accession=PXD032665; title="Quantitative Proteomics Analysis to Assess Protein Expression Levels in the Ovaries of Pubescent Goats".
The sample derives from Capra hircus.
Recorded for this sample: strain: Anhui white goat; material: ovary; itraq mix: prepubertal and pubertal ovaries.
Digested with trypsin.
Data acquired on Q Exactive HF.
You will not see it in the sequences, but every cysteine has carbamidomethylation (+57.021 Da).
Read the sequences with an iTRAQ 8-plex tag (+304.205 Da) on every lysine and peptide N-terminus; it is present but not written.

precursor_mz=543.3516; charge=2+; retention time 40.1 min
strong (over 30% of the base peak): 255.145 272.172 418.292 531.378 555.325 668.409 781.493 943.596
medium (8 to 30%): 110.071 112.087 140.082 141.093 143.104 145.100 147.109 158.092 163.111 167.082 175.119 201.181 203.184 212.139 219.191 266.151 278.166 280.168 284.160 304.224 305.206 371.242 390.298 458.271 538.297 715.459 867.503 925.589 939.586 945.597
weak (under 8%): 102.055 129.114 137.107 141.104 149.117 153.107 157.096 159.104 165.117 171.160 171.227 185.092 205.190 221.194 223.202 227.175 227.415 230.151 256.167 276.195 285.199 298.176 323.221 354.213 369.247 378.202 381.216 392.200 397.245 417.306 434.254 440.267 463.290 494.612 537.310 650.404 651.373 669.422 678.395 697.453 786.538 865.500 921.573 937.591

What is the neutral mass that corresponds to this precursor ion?
1084.689 Da, where the mass equals 2 times (m/z − 1.00728).

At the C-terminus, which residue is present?
Arginine, symbol R.

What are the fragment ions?
175.119: y1
272.172: y2
371.242: y3
458.271: y4
555.325: y5
278.166: y5(2+)
668.409: y6
418.292: b1
531.378: b2
715.459: b4
158.092: y1-17
255.145: y2-17
354.213: y3-17
537.310: y5-18
538.297: y5-17
650.404: y6-18
697.453: b4-18
390.298: a1
157.096: internal-PS-28
167.082: internal-PS-18
185.092: internal-PS
266.151: internal-PSV-18
280.168: internal-LPS-18
284.160: internal-PSV
298.176: internal-LPS
381.216: internal-PSVP
397.245: internal-LPSV
112.087: immonium R-17
129.114: immonium R

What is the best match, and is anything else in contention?
ILPSVPR - strong

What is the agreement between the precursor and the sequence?
Since the calculated m/z is 543.3528, the error works out to -2.3 ppm.

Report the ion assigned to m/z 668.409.
m/z 668.409 is assigned as y6, that is, the last 6 residues (LPSVPR), charge 1+.

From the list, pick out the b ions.
b1, b2 and b4.